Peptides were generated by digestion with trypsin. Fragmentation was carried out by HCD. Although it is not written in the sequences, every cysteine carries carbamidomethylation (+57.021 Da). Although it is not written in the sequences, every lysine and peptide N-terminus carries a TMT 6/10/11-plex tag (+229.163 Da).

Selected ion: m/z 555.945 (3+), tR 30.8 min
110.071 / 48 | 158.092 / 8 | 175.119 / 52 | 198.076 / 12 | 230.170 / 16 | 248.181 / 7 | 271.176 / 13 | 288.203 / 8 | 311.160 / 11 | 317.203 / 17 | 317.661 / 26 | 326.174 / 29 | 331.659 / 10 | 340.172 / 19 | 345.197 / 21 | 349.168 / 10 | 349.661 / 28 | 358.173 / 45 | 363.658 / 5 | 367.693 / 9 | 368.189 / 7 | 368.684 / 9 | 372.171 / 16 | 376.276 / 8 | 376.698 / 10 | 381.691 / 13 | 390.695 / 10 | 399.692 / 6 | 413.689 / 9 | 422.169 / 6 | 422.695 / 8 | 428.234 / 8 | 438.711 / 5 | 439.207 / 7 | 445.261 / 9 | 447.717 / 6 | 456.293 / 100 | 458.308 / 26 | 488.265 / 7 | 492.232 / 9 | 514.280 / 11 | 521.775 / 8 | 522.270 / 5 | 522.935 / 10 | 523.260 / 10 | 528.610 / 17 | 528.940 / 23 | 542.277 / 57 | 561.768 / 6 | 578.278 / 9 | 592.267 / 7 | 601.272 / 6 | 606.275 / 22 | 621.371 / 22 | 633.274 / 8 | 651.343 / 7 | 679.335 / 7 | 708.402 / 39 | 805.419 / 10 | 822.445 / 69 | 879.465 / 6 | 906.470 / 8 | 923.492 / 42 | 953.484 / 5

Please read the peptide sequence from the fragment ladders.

The precursor ion at m/z 555.945 carries charge 3+, so its neutral mass is 1664.813 Da.

y series read C-terminus first; origin at water plus a proton (19.018):
y1 175.119: +156.101 = R
y2 288.203: +113.084 = L/I
y4 458.308: +170.105 = a gap (could be A + V, or G + L/I, in either order)
y5 621.371: +163.063 = Y
y6 708.402: +87.031 = S
y7 822.445: +114.043 = N
y8 923.492: +101.047 = T
From the final y ion to the full peptide (MH+): 742.33 = a gap of unknown composition

b ladder from the N-terminus, baseline proton = 1.007:
b1 345.197: +344.190 = D with the terminal +229.16
b2 492.232: +147.035 = M(+15.99)
b3 606.275: +114.043 = N

Between the cleavages of b 606.275 and y 923.492, by the precursor mass: 137.06 = H

Combined: DM[+15.9949]NHTNSY<gap 170.105>LR. These steps give only the mass of each gap. L is written for L/I.

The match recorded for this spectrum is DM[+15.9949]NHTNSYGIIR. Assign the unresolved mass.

GI weighs 170.106, for the gap of 170.105.
Peptide mass: 1664.814 Da (calculated).

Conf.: 99%
Labelled peaks: 822.45 y7 | 542.28 b3-CH4SO | 175.12 y1 | 110.07 imm. H | 923.49 y8 | 708.40 y6 | 458.31 y4 | 621.37 y5 | 606.28 b3 | 345.20 b1 | 317.20 a1 | 372.17 b4++ | 230.17 intact tag | 271.18 y2-NH3 | 805.42 y7-NH3 | 492.23 b2 | 578.28 a3 | 413.69 b5-H2O++ | 521.78 y9-H2O++ | 428.23 b2-CH4SO | 422.70 b5++ | 158.09 y1-NH3 | 288.20 y2 | 633.27 b9++ | 906.47 y8-NH3 | 679.34 b4-CH4SO | 422.17 internal NSYG | 522.27 y9-NH3++ | 363.66 b4-NH3++